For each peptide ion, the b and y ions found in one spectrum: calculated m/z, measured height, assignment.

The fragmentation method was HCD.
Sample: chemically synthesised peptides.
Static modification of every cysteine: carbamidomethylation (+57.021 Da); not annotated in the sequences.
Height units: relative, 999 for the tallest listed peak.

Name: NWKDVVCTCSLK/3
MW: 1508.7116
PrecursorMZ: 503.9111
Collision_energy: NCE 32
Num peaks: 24
147.11 245 y1
254.13 6 y4^2+
260.20 137 y2
301.13 100 b2
304.66 15 y5^2+
322.16 14 b5^2+
347.23 161 y3
371.70 6 b6^2+
384.67 136 y6^2+
429.22 29 b3
434.21 35 y7^2+
507.26 278 y4
544.25 228 b4
605.30 184 y10^2+
608.31 599 y5
643.32 557 b5
682.31 15 b11^2+
698.34 38 y11^2+
742.39 100 b6
768.34 999 y6
867.41 117 y7
966.47 47 y8
1081.50 83 y9
1209.60 6 y10

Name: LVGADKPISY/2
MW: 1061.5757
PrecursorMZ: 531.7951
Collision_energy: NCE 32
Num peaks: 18
182.08 164 y1
213.16 382 b2
269.11 173 y2
270.18 87 b3
341.22 12 b4
382.20 10 y3
456.25 13 b5
475.25 18 y9^2+
479.25 421 y4
584.34 23 b6
607.34 85 y5
681.39 52 b7
722.37 98 y6
793.41 59 y7
794.48 44 b8
850.43 999 y8
881.51 19 b9
949.50 121 y9

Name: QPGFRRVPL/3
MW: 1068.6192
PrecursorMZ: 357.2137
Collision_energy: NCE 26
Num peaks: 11
132.10 10 y1
229.15 217 y2
320.72 32 y5^2+
328.22 11 y3
394.25 65 y6^2+
421.24 3 b7^2+
422.76 999 y7^2+
469.77 31 b8^2+
471.29 390 y8^2+
484.32 22 y4
586.31 3 b5

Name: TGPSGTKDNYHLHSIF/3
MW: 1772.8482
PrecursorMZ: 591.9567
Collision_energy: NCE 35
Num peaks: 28
159.08 461 b2
166.09 999 y1
256.13 54 b3
279.17 137 y2
315.17 30 b7^2+
343.16 75 b4
400.18 45 b5
501.23 128 b6
503.26 243 y4
579.76 233 b11^2+
616.35 56 y5
629.33 36 b7
636.30 147 b12^2+
637.32 93 y10^2+
704.83 154 b13^2+
716.35 80 y12^2+
744.35 63 b8
748.35 220 b14^2+
753.40 136 y6
759.87 168 y13^2+
808.40 66 y14^2+
858.40 91 b9
916.47 42 y7
1021.46 107 b10
1145.54 54 y9
1158.52 75 b11
1271.60 167 b12
1273.63 71 y10

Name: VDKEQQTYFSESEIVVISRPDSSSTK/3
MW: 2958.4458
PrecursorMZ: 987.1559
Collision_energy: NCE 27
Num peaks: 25
147.11 271 y1
248.16 387 y2
343.20 430 b3
472.24 721 b4
509.26 477 y5
600.30 415 b5
638.35 217 y12^2+
694.89 308 y13^2+
721.34 419 y7
728.36 426 b6
786.35 201 b13^2+
802.93 216 y15^2+
829.41 541 b7
877.44 242 y8
910.97 433 y17^2+
964.47 567 y9
984.50 712 y18^2+
1066.03 890 y19^2+
1077.55 474 y10
1116.56 999 y20^2+
1176.62 813 y11
1180.58 766 y21^2+
1244.61 467 y22^2+
1275.69 469 y12
1309.14 355 y23^2+

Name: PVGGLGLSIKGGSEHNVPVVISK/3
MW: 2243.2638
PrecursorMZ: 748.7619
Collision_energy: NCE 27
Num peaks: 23
147.11 125 y1
197.13 313 b2
234.14 181 y2
254.15 80 b3
311.17 105 b4
347.23 106 y3
424.26 161 b5
446.30 75 y4
481.28 60 b6
496.80 85 y9^2+
626.85 76 b14^2+
633.35 61 y12^2+
642.42 184 y6
661.86 74 y13^2+
752.40 132 b16^2+
801.93 202 b17^2+
825.96 201 y16^2+
899.99 80 b19^2+
911.02 301 y18^2+
949.53 141 b20^2+
996.07 105 y20^2+
1006.07 130 b21^2+
1024.58 999 y21^2+

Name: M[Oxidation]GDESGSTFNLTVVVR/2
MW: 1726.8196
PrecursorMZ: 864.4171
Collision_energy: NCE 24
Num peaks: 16
175.12 663 y1
205.06 556 b2
274.19 376 y2
320.09 442 b3
373.26 999 y3
449.13 568 b4
536.17 438 b5
573.37 724 y5
686.46 516 y6
800.50 630 y7
947.57 693 y8
1048.61 836 y9
1135.65 545 y10
1192.67 924 y11
1279.70 644 y12
1408.74 267 y13

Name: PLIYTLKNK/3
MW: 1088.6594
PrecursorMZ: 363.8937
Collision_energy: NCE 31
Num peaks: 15
147.11 230 y1
211.14 999 b2
251.67 70 y4^2+
261.16 695 y2
302.19 55 y5^2+
324.23 557 b3
383.73 243 y6^2+
389.25 589 y3
440.27 194 y7^2+
487.29 183 b4
496.81 102 y8^2+
502.33 438 y4
603.38 612 y5
766.45 983 y6
879.53 88 y7

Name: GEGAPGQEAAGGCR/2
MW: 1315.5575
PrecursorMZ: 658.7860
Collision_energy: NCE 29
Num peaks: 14
175.12 15 y1
187.07 62 b2
244.09 172 b3
315.13 177 b4
412.18 23 b5
449.19 58 y4
501.72 999 y10^2+
520.23 64 y5
537.24 42 y11^2+
565.75 39 y12^2+
591.27 89 y6
720.31 75 y7
905.39 61 y9
1002.44 586 y10

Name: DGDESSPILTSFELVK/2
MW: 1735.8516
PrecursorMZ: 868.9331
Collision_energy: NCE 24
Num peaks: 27
147.11 38 y1
173.06 21 b2
246.18 42 y2
288.08 126 b3
359.27 22 y3
417.13 151 b4
488.31 25 y4
504.16 71 b5
573.84 72 y10^2+
591.19 139 b6
617.36 32 y11^2+
635.38 24 y5
688.24 11 b7
722.41 121 y6
801.33 46 b8
823.46 216 y7
914.41 59 b9
936.54 179 y8
1015.46 28 b10
1049.62 44 y9
1146.68 999 y10
1233.71 275 y11
1320.74 238 y12
1378.60 11 b13
1449.78 33 y13
1491.68 11 b14
1590.75 17 b15

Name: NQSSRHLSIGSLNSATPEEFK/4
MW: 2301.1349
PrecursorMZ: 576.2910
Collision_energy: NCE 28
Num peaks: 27
147.11 85 y1
243.11 20 b2
294.18 46 y2
325.16 78 y5^2+
412.21 34 b7^2+
455.73 34 b8^2+
512.27 62 b9^2+
518.27 22 b15^3+
540.78 36 b10^2+
551.95 29 b16^3+
552.27 42 y4
577.30 999 y16^3+
584.30 151 b11^2+
584.30 151 b17^3+
640.31 50 y12^2+
640.84 64 b12^2+
649.32 282 y5
658.34 26 y18^3+
697.86 148 b13^2+
719.35 34 b20^3+
741.38 105 b14^2+
750.37 156 y6
776.89 47 b15^2+
821.40 41 y7
827.42 21 b16^2+
908.44 21 y8
910.45 37 b8

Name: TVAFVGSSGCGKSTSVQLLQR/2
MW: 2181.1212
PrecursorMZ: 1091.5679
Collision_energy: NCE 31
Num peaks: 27
175.12 269 y1
201.12 244 b2
272.16 676 b3
303.18 144 y2
416.26 86 y3
419.23 424 b4
518.30 89 b5
529.35 138 y4
657.40 193 y5
717.38 119 y13^2+
760.90 121 y14^2+
804.41 141 y15^2+
832.92 552 y16^2+
843.50 120 y7
882.46 456 y17^2+
944.55 168 y8
955.99 424 y18^2+
991.51 762 y19^2+
1031.58 571 y9
1159.68 77 y10
1216.70 346 y11
1376.73 86 y12
1433.75 323 y13
1520.78 346 y14
1607.82 225 y15
1664.84 999 y16
1763.91 294 y17

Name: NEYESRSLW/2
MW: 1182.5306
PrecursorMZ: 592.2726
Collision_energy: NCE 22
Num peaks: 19
205.10 487 y1
244.09 594 b2
318.18 55 y2
405.21 21 y3
407.16 186 b3
433.69 44 b7^2+
470.73 69 y7^2+
490.23 63 b8^2+
535.25 36 y8^2+
536.20 70 b4
561.31 42 y4
623.23 9 b5
648.35 231 y5
777.39 405 y6
779.33 51 b6
866.36 86 b7
940.45 999 y7
979.45 568 b8
1069.49 18 y8